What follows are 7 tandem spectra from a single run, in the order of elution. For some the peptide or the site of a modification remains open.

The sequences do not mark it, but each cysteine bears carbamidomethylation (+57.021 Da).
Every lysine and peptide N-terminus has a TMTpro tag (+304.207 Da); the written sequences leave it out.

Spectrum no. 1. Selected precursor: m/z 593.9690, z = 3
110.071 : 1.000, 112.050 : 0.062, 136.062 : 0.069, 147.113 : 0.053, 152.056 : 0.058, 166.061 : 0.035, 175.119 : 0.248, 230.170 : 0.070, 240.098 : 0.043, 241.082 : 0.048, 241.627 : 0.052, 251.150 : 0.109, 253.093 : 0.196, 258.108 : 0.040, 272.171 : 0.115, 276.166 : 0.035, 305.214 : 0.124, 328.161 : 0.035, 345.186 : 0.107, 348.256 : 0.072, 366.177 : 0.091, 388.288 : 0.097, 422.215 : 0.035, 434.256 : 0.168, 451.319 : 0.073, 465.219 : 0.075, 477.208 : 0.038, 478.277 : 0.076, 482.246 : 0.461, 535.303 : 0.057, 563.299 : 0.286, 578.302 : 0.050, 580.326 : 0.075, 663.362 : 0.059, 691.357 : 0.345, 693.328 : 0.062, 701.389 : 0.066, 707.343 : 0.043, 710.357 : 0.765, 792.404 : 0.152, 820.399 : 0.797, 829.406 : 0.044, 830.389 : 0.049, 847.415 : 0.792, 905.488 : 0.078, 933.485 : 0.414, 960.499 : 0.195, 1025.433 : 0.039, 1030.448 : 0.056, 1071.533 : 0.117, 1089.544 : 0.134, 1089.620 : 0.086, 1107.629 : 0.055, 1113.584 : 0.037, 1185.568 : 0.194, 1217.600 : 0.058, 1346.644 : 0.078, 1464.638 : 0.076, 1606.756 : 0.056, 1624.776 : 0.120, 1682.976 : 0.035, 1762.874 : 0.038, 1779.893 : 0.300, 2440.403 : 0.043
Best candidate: EEQELHDIHS(-18.01)TR (0.90)
Peak labels: 110.071 imm(H), 175.119 y1, 240.098 EQ-H2O internal, 241.627 y4++, 251.150 LH internal, 253.093 HD internal, 258.108 EQ internal, 276.166 y2, 305.214 tag ion, 328.161 y3-NH3, 345.186 y3, 366.177 LHD internal, 434.256 b1, 465.219 y4-NH3, 482.246 y4, 535.303 a2, 563.299 b2, 578.302 y5-NH3, 663.362 a3, 691.357 b3, 693.328 y6-NH3, 710.357 y6, 792.404 a4, 820.399 b4, 829.406 y7-H2O, 830.389 y7-NH3, 847.415 y7, 905.488 a5, 933.485 b5, 960.499 y8, 1071.533 y9-H2O, 1089.544 y9, 1185.568 b7, 1217.600 y10, 1346.644 y11, 1779.893 precursor

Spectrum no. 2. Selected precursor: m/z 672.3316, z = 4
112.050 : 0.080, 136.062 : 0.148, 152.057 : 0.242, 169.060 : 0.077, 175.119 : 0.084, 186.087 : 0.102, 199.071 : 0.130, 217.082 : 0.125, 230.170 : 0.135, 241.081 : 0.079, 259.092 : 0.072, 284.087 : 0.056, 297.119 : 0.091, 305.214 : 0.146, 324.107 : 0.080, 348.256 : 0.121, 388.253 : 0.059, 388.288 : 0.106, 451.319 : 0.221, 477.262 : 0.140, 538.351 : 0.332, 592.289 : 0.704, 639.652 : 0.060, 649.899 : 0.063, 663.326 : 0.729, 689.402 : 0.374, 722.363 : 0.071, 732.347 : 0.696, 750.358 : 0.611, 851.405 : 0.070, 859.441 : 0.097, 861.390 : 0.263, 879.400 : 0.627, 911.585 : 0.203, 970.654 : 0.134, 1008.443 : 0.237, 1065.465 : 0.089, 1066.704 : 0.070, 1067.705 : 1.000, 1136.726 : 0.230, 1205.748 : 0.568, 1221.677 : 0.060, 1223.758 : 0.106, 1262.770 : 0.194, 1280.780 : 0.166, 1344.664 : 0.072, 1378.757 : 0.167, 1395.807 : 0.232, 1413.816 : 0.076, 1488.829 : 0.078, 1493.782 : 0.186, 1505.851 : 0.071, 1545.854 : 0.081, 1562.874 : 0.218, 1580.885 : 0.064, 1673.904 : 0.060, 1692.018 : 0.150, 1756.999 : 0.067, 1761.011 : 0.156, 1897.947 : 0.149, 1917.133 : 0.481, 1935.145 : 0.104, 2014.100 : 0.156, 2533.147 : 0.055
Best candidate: GDDASEEGQN(+0.98)GSS(+79.97)PKSK (0.90)
Peak labels: 186.087 GQ internal, 199.071 SE-H2O internal, 217.082 SE internal, 241.081 EE-H2O internal, 259.092 EE internal, 305.214 tag ion, 451.319 y1, 477.262 b2, 538.351 y2, 592.289 b3, 663.326 b4, 722.363 a5, 732.347 b5-H2O, 750.358 b5, 851.405 a6, 861.390 b6-H2O, 879.400 b6, 970.654 y3, 1008.443 b7, 1065.465 b8, 1067.705 y4, 1136.726 y5-H3PO4, 1223.758 y6-H3PO4, 1280.780 y7-H3PO4, 1378.757 y7, 1395.807 y8-H3PO4, 1493.782 y8, 1580.885 y10-H3PO4

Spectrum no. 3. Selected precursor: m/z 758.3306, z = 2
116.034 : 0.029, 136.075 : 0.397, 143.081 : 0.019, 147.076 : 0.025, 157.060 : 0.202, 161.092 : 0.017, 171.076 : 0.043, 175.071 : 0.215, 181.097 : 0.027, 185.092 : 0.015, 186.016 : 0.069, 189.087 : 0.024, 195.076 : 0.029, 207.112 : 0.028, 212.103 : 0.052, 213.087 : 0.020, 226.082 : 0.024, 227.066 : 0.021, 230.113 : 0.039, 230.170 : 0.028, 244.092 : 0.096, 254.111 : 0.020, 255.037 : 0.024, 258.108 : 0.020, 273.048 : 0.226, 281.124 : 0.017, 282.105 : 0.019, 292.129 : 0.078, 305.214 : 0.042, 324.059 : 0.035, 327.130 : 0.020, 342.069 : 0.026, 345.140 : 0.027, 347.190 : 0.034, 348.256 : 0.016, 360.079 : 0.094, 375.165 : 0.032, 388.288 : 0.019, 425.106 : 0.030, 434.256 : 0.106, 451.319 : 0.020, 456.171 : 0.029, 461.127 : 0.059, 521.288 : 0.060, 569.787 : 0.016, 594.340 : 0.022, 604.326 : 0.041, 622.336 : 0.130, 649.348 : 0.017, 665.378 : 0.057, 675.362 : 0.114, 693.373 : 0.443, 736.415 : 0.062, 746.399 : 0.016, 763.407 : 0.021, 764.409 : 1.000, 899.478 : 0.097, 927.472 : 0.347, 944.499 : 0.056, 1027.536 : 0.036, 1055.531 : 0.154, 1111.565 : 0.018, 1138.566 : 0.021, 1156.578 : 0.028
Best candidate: ESTAAYQTSSS(+79.97) (0.95)
Peak labels: 136.075 imm(Y), 143.081 AA internal, 161.092 ST-CO internal, 171.076 ST-H2O internal, 175.071 y2-H3PO4, 186.016 y1, 189.087 ST internal, 212.103 QT-H2O internal, 230.113 QT internal, 255.037 y2-H2O, 273.048 y2, 292.129 YQ internal, 305.214 tag ion, 342.069 y3-H2O, 360.079 y3, 434.256 b1, 461.127 y4, 521.288 b2, 594.340 a3, 604.326 b3-H2O, 622.336 b3, 665.378 a4, 675.362 b4-H2O, 693.373 b4, 736.415 a5, 746.399 b5-H2O, 764.409 b5, 899.478 a6, 927.472 b6, 1027.536 a7, 1055.531 b7, 1138.566 b8-H2O, 1156.578 b8

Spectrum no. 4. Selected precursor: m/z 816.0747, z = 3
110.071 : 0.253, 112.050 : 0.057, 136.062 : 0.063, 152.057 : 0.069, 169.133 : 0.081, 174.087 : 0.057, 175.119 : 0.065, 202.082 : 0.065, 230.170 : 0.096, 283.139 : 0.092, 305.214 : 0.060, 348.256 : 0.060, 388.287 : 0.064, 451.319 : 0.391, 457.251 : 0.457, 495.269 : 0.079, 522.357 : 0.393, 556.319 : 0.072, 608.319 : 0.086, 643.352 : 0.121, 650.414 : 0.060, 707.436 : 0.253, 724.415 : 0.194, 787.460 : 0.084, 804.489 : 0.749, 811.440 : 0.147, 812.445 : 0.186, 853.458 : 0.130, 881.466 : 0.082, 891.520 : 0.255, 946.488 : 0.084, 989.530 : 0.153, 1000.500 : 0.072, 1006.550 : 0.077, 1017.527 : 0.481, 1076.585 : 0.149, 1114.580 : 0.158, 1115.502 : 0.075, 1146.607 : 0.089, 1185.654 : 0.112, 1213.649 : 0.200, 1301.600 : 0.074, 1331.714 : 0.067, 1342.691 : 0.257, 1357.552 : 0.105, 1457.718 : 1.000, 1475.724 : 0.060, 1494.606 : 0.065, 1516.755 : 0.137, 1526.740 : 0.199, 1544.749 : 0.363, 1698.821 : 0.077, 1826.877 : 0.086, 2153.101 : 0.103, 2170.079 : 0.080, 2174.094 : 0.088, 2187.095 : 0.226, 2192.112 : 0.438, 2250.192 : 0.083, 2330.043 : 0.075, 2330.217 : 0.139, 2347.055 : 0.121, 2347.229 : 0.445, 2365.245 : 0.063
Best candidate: SREET(+79.97)GAPVEDSPGQAK (0.90) / S(+79.97)REETGAPVEDSPGQAK (0.10)
Peak labels (best match): 283.139 PGQ internal, 305.214 tag ion, 451.319 y1, 495.269 y7-NH3++, 522.357 y2, 650.414 y3, 707.436 y4, 787.460 y5-NH3, 804.489 y5, 891.520 y6, 946.488 b6-H3PO4, 989.530 y7-NH3, 1006.550 y7, 1017.527 b7-H3PO4, 1114.580 b8-H3PO4, 1115.502 b7, 1213.649 b9-H3PO4, 1331.714 y10, 1342.691 b10-H3PO4, 1457.718 b11-H3PO4, 1544.749 b12-H3PO4, 1698.821 b14-H3PO4, 1826.877 b15-H3PO4

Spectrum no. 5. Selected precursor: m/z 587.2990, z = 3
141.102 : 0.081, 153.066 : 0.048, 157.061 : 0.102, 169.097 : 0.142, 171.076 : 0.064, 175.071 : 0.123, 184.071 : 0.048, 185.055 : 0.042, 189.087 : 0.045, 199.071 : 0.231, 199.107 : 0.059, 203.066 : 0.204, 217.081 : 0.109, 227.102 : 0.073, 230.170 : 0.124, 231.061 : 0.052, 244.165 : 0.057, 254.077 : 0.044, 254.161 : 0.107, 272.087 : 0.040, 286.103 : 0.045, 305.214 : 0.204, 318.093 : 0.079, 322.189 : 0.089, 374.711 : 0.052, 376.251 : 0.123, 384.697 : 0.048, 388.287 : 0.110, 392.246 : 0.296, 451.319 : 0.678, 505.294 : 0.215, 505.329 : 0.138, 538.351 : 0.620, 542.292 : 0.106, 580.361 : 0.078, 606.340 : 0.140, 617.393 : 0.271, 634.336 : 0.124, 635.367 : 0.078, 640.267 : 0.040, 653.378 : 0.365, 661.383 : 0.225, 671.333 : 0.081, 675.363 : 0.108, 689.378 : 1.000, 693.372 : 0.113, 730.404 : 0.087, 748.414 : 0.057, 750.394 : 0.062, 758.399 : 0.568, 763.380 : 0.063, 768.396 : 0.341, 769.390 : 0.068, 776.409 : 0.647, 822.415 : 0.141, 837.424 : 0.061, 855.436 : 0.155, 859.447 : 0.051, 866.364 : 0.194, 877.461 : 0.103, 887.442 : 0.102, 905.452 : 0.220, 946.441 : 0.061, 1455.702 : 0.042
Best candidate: not identified

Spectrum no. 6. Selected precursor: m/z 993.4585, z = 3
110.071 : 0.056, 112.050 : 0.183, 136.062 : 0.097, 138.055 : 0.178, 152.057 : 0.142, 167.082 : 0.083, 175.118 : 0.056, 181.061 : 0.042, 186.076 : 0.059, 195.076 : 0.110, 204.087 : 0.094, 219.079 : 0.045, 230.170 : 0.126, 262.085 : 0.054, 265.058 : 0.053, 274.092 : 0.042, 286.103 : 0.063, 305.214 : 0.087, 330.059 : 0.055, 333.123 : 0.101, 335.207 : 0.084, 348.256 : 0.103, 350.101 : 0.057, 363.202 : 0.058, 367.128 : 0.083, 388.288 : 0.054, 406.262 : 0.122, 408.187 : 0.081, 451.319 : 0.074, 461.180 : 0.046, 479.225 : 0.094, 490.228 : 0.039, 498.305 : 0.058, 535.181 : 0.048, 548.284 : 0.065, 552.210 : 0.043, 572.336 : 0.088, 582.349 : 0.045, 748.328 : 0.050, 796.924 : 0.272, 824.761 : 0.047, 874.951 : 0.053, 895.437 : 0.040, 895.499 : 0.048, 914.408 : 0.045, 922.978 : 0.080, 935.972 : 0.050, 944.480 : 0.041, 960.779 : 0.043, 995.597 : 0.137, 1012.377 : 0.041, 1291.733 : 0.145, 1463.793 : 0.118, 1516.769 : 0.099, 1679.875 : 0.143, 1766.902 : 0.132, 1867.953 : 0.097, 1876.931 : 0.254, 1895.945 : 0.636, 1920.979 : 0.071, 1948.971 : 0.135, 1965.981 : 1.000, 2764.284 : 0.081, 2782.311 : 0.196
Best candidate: EKEPAEGNESSEAPS(+79.97)PVNAM(+15.99)NS (0.98)
Peak labels: 305.214 tag ion, 333.123 NAM(+15.99) internal, 350.101 y3-NH3, 367.128 y3, 406.262 a1, 461.180 PS(+79.97)PV internal, 498.305 b3++, 535.181 y5-NH3, 552.210 y5, 582.349 b5++, 748.328 y7, 796.924 b9++, 874.951 b11-H2O++, 914.408 y9-H3PO4, 995.597 b3, 1012.377 y9, 1463.793 b8, 1679.875 b10, 1766.902 b11, 1867.953 a12, 1895.945 b12, 1948.971 b13-H2O

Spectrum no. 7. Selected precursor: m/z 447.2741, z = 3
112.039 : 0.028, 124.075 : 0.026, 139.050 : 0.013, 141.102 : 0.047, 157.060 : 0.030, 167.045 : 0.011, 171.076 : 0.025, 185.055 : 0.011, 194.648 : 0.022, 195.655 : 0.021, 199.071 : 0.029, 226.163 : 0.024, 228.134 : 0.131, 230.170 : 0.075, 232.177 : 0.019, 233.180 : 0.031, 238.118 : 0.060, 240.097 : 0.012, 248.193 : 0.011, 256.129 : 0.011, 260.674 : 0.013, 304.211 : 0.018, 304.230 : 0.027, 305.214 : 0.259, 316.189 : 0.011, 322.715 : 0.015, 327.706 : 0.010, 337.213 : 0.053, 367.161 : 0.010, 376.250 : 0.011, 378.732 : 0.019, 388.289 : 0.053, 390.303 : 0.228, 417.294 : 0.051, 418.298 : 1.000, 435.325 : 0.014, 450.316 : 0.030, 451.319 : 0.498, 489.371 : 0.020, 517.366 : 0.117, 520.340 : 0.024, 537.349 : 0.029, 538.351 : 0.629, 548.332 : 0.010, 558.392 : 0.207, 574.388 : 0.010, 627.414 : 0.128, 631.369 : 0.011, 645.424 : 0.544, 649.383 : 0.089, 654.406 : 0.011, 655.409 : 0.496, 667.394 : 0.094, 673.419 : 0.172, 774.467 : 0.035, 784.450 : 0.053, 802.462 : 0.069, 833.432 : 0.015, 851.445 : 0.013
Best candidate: LVS(-18.01)SESK (0.45) / LVSS(-18.01)ESK (0.40)
Peak labels (best match): 139.050 S(-18.01)S-H2O internal, 157.060 S(-18.01)S internal, 226.163 y1++, 238.118 VS(-18.01)S-H2O internal, 256.129 VS(-18.01)S internal, 260.674 y2-H2O++, 305.214 tag ion, 390.303 a1, 418.298 b1, 451.319 y1, 489.371 a2, 517.366 b2, 520.340 y2-H2O, 538.351 y2, 558.392 a3, 645.424 a4, 649.383 y3-H2O, 655.409 b4-H2O, 667.394 y3, 673.419 b4, 774.467 a5, 784.450 b5-H2O, 802.462 b5

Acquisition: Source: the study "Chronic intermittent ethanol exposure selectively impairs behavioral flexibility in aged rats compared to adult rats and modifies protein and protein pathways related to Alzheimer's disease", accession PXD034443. Species: Rattus norvegicus. Enzyme used for proteolysis: trypsin. MS used: Q Exactive HF.